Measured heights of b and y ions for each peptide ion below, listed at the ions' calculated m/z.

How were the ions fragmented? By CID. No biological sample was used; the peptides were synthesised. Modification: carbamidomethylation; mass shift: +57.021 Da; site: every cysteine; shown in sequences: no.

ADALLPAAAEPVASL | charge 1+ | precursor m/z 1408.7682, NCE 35
[925.4989,100] "y10"
[923.4833,72] "b10"
[1190.6416,33] "b13"
[1277.6736,33] "b14"
[1038.5830,20] "y11"
[794.4407,17] "b9"
[1119.6045,16] "b12"
[486.2922,9] "y5"
[723.4036,8] "b8"
[757.4091,5] "y8"
[615.3348,4] "y6"
[1020.5360,3] "b11"
[1151.6670,3] "y12"
[1222.7042,3] "y13"
[484.2766,2] "b5"
[652.3665,2] "b7"
[686.3719,2] "y7"

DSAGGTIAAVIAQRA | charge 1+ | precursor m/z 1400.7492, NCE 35
[1285.7223,100] "y14"
[1311.7015,6] "b14"
[912.5625,2] "y9"
[1127.6531,2] "y12"
[1198.6902,2] "y13"
[728.4413,1] "y7"
[799.4785,1] "y8"
[1070.6317,1] "y11"

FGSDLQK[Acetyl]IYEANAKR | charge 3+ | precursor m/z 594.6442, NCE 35
[818.4043,100] "b7"
[789.4177,95] "y13 2+"
[745.9017,47] "y12 2+"
[631.8462,40] "y10 2+"
[688.3737,36] "y6"
[567.8170,19] "y9 2+"
[426.2221,16] "y7 2+"
[205.0972,10] "b2"
[559.3311,9] "y5"
[851.4370,9] "y7"
[931.4883,8] "b8"
[407.1561,7] "b4"
[482.7642,6] "y8 2+"
[292.1292,5] "b3"
[488.2939,5] "y4"
[374.2510,3] "y3"
[175.1190,2] "y1"
[280.1692,2] "y5 2+"
[344.6905,2] "y6 2+"
[409.7058,2] "b7 2+"
[612.3008,2] "b10 2+"
[648.2988,2] "b6"
[244.6506,1] "y4 2+"
[740.3594,1] "b13 2+"

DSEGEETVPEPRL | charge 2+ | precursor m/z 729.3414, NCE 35
[611.3511,100] "y5"
[847.3316,43] "b8"
[811.4672,12] "y7"
[385.2558,11] "y3"
[710.4196,7] "y6"
[1073.4269,5] "b10"
[940.5098,4] "y8"
[647.2155,3] "b6"
[748.2632,3] "b7"
[514.2984,2] "y4"
[518.1729,2] "b5"
[628.3119,2] "y11 2+"
[663.7941,2] "b12 2+"
[1126.5739,2] "y10"
[671.8279,1] "y12 2+"

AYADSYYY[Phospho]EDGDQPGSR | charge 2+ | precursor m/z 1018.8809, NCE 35
[1366.4948,100] "y11"
[416.2252,90] "y4"
[1203.4314,87] "y10"
[1621.5366,87] "b13"
[960.4017,65] "y9"
[831.3591,46] "y8"
[716.3322,45] "y7"
[544.2838,43] "y5"
[1493.4780,36] "b12"
[1321.4297,35] "b10"
[1529.5581,35] "y12"
[901.8307,28] "y15 2+"
[1077.3601,25] "b8"
[1206.4027,24] "b9"
[671.2672,22] "b6"
[1616.5901,21] "y13"
[834.3304,19] "b7"
[866.3121,12] "y14 2+"
[983.3624,12] "y16 2+"
[508.2038,9] "b5"
[1378.4512,9] "b11"
[421.1718,7] "b4"
[659.3107,7] "y6"
[1731.6171,6] "y14"
[1862.6429,5] "b16"
[683.7510,4] "y11 2+"
[765.2827,3] "y12 2+"
[808.7986,3] "y13 2+"
[319.1725,2] "y3"
[1718.5894,2] "b14"
[1775.6108,2] "b15"
[1802.6542,2] "y15"

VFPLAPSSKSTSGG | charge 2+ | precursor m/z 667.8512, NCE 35
[544.7828,100] "y12 2+"
[807.3843,30] "y9"
[528.3181,20] "b5"
[1088.5582,6] "y12"
[878.4214,5] "y10"
[618.3170,3] "y13 2+"
[630.3351,3] "b13 2+"
[457.2809,2] "b4"
[601.8244,2] "b12 2+"
[1115.6095,2] "b11"
[247.1441,1] "b2"
[623.2995,1] "y7"

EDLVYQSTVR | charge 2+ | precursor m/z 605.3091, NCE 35
[753.3890,100] "y6"
[590.3256,27] "y5"
[462.2671,26] "y4"
[457.2293,19] "b4"
[852.4574,18] "y7"
[358.1609,12] "b3"
[375.2350,6] "y3"
[748.3512,6] "b6"
[483.2744,5] "y8 2+"
[965.5414,5] "y8"
[245.0768,4] "b2"
[620.2926,4] "b5"
[274.1874,2] "y2"
[426.7323,2] "y7 2+"
[835.3832,2] "b7"

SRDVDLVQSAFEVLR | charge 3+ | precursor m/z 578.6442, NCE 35
[663.3824,100] "y5"
[536.2751,84] "b10 2+"
[475.2587,49] "y8 2+"
[821.4516,38] "y7"
[785.4152,37] "b7"
[393.2112,33] "b7 2+"
[780.4069,33] "b14 2+"
[516.3140,28] "y4"
[734.4196,27] "y6"
[457.2405,26] "b8 2+"
[500.7565,25] "b9 2+"
[686.3468,24] "b6"
[949.5101,24] "y8"
[723.8648,23] "b13 2+"
[609.8093,21] "b11 2+"
[458.2358,15] "b4"
[288.2030,12] "y2"
[674.3306,12] "b12 2+"
[387.2714,11] "y3"
[411.2294,11] "y7 2+"
[913.4738,10] "b8"
[332.1949,8] "y5 2+"
[745.8961,8] "y13 2+"
[524.7929,7] "y9 2+"
[175.1190,5] "y1"
[573.2627,3] "b5"
[688.3826,3] "y12 2+"
[229.6215,2] "b4 2+"
[343.6770,2] "b6 2+"
[367.7134,2] "y6 2+"
[359.1674,1] "b3"

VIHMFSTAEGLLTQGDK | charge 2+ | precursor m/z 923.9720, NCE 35
[817.8958,100] "y15 2+"
[1366.6849,50] "y13"
[1219.6165,44] "y12"
[831.4570,40] "y8"
[960.4996,32] "y9"
[1016.4870,28] "b9"
[1497.7253,24] "y14"
[628.3276,22] "b5"
[887.4444,22] "b8"
[1031.5367,22] "y10"
[1299.6765,21] "b12"
[548.2675,18] "y5"
[1132.5845,18] "y11"
[1186.5925,18] "b11"
[661.3515,17] "y6"
[715.3596,13] "b6"
[350.2187,12] "b3"
[481.2592,12] "b4"
[774.4356,11] "y7"
[1073.5084,10] "b10"
[416.2322,7] "y8 2+"
[816.4073,7] "b7"
[850.9193,7] "b16 2+"
[1400.7242,7] "b13"
[593.7999,6] "b11 2+"
[1528.7828,6] "b14"
[764.8951,5] "b14 2+"
[447.2198,4] "y4"
[749.3663,4] "y14 2+"
[793.4058,4] "b15 2+"
[874.4378,4] "y16 2+"
[1700.8312,4] "b16"
[319.1612,3] "y3"
[516.2720,3] "y10 2+"
[480.7535,2] "y9 2+"
[610.3119,2] "y12 2+"
[650.3419,2] "b12 2+"
[700.8658,2] "b13 2+"
[1585.8043,2] "b15"
[537.2579,1] "b10 2+"
[566.7958,1] "y11 2+"

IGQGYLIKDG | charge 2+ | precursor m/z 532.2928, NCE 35
[319.1612,100] "y3"
[765.4141,64] "y7"
[745.4243,50] "b7"
[494.7767,49] "b9 2+"
[432.2453,47] "y4"
[447.2400,47] "y8 2+"
[950.4942,35] "y9"
[545.3293,34] "y5"
[519.2562,33] "b5"
[873.5193,30] "b8"
[632.3402,28] "b6"
[708.3926,24] "y6"
[475.7507,19] "y9 2+"
[299.1714,16] "b3"
[191.0663,12] "y2"
[893.4727,12] "y8"
[356.1928,11] "b4"
[171.1128,7] "b2"
[354.7000,4] "y6 2+"
[437.2633,4] "b8 2+"
[273.1683,3] "y5 2+"
[383.2107,3] "y7 2+"

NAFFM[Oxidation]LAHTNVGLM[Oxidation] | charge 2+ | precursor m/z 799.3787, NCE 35
[1262.5986,100] "b11"
[660.3137,75] "b12 2+"
[716.8557,67] "b13 2+"
[1432.7042,33] "b13"
[336.1588,26] "y3"
[1163.5303,20] "b10"
[1319.6201,18] "b12"
[631.8030,15] "b11 2+"
[435.2272,10] "y4"
[650.3178,10] "y6"
[787.3767,8] "y7"
[582.2687,6] "b10 2+"
[948.4396,6] "b8"
[1265.6017,6] "y11"
[279.1373,5] "y2"
[706.8387,5] "y12 2+"
[858.4138,5] "y8"
[1118.5333,5] "y10"
[333.1557,4] "b3"
[971.4979,4] "y9"
[1049.4873,4] "b9"
[633.3045,3] "y11 2+"
[740.3436,3] "b6"
[549.2701,2] "y5"
[559.7703,2] "y10 2+"
[627.2595,2] "b5"
[811.3807,2] "b7"
[480.2242,1] "b4"
[742.3572,1] "y13 2+"
[1412.6702,1] "y12"

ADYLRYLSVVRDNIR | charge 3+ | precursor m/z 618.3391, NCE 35
[726.3857,100] "b12 2+"
[402.2459,46] "y3"
[839.9492,38] "b14 2+"
[783.4072,31] "b13 2+"
[517.2729,23] "y4"
[536.3171,15] "y9 2+"
[668.8723,15] "b11 2+"
[895.4672,8] "b7"
[1081.5676,8] "b9"